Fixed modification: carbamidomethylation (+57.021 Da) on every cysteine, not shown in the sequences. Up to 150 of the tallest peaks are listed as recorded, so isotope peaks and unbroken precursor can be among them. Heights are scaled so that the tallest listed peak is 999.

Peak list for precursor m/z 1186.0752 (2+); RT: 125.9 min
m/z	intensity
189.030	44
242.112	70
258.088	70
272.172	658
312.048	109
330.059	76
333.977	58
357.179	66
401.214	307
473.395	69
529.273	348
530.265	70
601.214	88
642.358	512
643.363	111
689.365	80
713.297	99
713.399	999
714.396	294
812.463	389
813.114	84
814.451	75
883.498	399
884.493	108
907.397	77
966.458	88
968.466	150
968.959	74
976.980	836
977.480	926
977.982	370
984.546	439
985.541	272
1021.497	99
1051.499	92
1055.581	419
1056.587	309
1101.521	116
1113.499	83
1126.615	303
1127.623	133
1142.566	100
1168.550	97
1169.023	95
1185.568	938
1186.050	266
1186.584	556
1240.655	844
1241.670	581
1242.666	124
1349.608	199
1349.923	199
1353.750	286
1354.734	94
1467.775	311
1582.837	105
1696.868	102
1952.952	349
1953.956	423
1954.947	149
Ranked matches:
1. ASTASPCNNNINAATAVALQEPR isolated at M+1 - highly likely
PTMs: only the fixed ones; Elemental formula: C96H160N32O36S; Calculated monoisotopic mass: 2369.1394 Da; Source protein: La-related protein 4 (LARP4, Q71RC2); Protein positions: 593-615; Species: Homo sapiens; Observed mass: 2370.136 Da (M+1 peak); Residues whose order the peaks leave open: A1-S5, P6-N9, P22-R23
Explained peaks:
- 272.17: y2
- 401.21: y3
- 529.27: y4
- 642.36: y5
- 713.40: y6
- 812.46: y7
- 883.50: y8
- 984.55: y9
- 1055.58: y10
- 1126.62: y11
- 1240.66: y12
- 1353.75: y13
- 1467.78: y14
- 1952.95: y18
- 976.98: y18^2
- 968.47: y18-17^2
- 242.11: b3-18
- 1185.57: p^2
- 258.09: int. PC
- 357.18: int. TASP
- 643.36: y5 isotope
- 714.40: y6 isotope
- 968.96: y18-17^2 isotope
- 977.48: y18^2 isotope
- 977.98: y18^2 2nd isotope
- 985.54: y9 isotope
- 1056.59: y10 isotope
- 1127.62: y11 isotope
- 1953.96: y18 isotope
- 1954.95: y18 2nd isotope

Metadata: Organism of origin: Homo sapiens. The sample: material: cell lysate tryptic digest; method: 1D RP UHPLC-MS/MS, 360 min gradient. Digestion of the proteins employed trypsin. Fragmented by HCD.